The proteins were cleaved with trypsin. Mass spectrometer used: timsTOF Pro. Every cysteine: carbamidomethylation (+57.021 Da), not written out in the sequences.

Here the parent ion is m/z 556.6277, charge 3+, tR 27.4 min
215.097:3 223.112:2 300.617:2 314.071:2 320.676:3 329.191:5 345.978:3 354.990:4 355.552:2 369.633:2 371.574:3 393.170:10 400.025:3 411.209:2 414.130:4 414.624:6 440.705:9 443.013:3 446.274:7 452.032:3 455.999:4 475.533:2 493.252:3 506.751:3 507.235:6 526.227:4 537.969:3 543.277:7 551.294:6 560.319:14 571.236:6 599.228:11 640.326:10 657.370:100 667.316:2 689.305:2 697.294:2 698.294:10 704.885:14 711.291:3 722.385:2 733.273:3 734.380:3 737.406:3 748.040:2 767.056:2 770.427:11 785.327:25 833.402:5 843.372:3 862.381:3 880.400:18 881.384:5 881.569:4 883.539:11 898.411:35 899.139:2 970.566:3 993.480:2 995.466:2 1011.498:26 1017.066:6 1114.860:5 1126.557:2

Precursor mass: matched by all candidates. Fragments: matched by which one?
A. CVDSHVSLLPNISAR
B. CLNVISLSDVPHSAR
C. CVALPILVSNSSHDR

Select A (CVDSHVSLLPNISAR).

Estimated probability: 99%
Annotated peaks: 320.676 y6-NH3^2; 329.191 y6^2; 393.170 b7^2; 440.705 b8-H2O^2; 446.274 y4; 560.319 y5; 571.236 a5; 599.228 b5; 657.370 y6; 698.294 b6; 704.885 y13^2; 785.327 b7; 880.400 b8-H2O; 883.539 y8; 898.411 b8; 970.566 y9; 993.480 b9-H2O; 1011.498 b9